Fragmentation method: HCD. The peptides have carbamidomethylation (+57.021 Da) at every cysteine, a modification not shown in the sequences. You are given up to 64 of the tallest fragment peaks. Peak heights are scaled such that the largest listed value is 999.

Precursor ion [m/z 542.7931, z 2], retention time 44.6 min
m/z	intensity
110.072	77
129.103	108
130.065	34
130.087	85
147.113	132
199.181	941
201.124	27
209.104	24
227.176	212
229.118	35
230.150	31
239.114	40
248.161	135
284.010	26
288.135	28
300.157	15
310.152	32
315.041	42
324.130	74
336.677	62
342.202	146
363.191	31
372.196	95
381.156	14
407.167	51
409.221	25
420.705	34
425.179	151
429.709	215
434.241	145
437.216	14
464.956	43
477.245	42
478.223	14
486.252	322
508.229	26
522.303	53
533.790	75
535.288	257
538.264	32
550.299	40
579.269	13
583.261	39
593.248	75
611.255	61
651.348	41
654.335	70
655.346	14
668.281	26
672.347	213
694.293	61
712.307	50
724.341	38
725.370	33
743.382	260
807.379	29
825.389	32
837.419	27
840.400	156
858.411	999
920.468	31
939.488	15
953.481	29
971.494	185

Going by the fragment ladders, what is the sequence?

In neutral form, the 2+ precursor at m/z 542.7931 has a mass of 1083.572 Da.

For the y series, read from the C-terminus and start from water plus a proton (19.018):
y1 147.113: +128.095 = K
y2 248.161: +101.048 = T
y3 434.241: +186.080 = W
y4 535.288: +101.047 = T
y5 672.347: +137.059 = H
y6 743.382: +71.035 = A
y7 858.411: +115.029 = D
y8 971.494: +113.083 = L/I
From the last y ion to the whole peptide (MH+): 113.08 = L/I

For the b series, read from the N-terminus and start from a proton (1.007):
b2 227.176: +226.169 = maybe L/I + L/I
b3 342.202: +115.026 = D
b5 550.299: +208.097 = a gap that may be A + H (this step gives no order)
b6 651.348: +101.049 = T
b7 837.419: +186.071 = W
Remaining mass between the last b ion and MH+ - H2O: 229.15 = a gap that may be K + T (this step gives no order)

Sequence matched: LLDAHTWTK (theoretical mass 1083.571 Da). Note that the steps do not separate L from I.

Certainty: very strong, 99%
Fragment annotation: Imm-H = 110.072, y1-H2O = 129.103, y1-NH3 = 130.087, y1 = 147.113, a2 = 199.181, internal LD-CO = 201.124, internal AH = 209.104, b2 = 227.176, internal LD = 229.118, y2-H2O = 230.150, internal HT = 239.114, y2 = 248.161, internal TW = 288.135, internal LDA = 300.157, internal AHT = 310.152, internal DAH = 324.130, y5(2+) = 336.677, b3 = 342.202, y6-H2O(2+) = 363.191, y6(2+) = 372.196, y7-H2O(2+) = 420.705, internal DAHT = 425.179, y7(2+) = 429.709, y3 = 434.241, internal LDAH = 437.216, y8-H2O(2+) = 477.245, y8(2+) = 486.252, a5 = 522.303, precursor-H2O(2+) = 533.790, y4 = 535.288, b5 = 550.299, b6 = 651.348, y5-H2O = 654.335, y5 = 672.347, y6-H2O = 725.370, y6 = 743.382, b7 = 837.419, y7-H2O = 840.400, y7 = 858.411, b8-H2O = 920.468, y8-H2O = 953.481, y8 = 971.494